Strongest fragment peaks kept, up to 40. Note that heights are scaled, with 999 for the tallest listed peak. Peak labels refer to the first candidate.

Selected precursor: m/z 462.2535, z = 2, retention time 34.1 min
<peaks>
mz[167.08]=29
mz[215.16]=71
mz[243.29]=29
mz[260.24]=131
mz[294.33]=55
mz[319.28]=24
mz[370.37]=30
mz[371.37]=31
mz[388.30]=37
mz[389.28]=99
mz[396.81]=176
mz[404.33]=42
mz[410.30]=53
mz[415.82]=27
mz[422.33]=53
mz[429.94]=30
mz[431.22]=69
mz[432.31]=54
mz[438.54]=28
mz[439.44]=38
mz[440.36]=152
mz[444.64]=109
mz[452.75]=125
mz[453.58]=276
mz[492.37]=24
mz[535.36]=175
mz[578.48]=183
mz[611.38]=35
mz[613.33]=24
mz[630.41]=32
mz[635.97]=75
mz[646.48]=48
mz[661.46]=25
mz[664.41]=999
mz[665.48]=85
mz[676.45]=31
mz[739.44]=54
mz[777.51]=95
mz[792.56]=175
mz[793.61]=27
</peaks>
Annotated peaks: [(294.33, "y(2)"), (422.33, "y(3)"), (535.36, "y(4)"), (664.41, "y(5)"), (792.56, "y(6)"), (396.81, "y(6)(2+)"), (260.24, "b(2)"), (389.28, "b(3)"), (630.41, "b(5)"), (777.51, "b(6)"), (404.33, "y(3)-H2O"), (646.48, "y(5)-H2O"), (243.29, "b(2)-NH3"), (371.37, "b(3)-H2O"), (613.33, "b(5)-NH3"), (453.58, "parent-H2O(2+)"), (665.48, "y(5) 13C"), (793.61, "y(6) 13C")]
Proposed peptide: MKEIQFK, 0.99
Elemental formula: C42H70N10O11S | Precursor mass error: -2.4 ppm | Share of listed intensity explained: 66% | Backbone bonds with an ion: 6 of 6 | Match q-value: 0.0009

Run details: organism=Bacteroides thetaiotaomicron. Sample conditions: strain: 3731. The proteins were cleaved with trypsin. Note that the data were acquired on LTQ Orbitrap Classic with CID fragmentation. Fragment masses are of low resolution, good to about 0.5 m/z.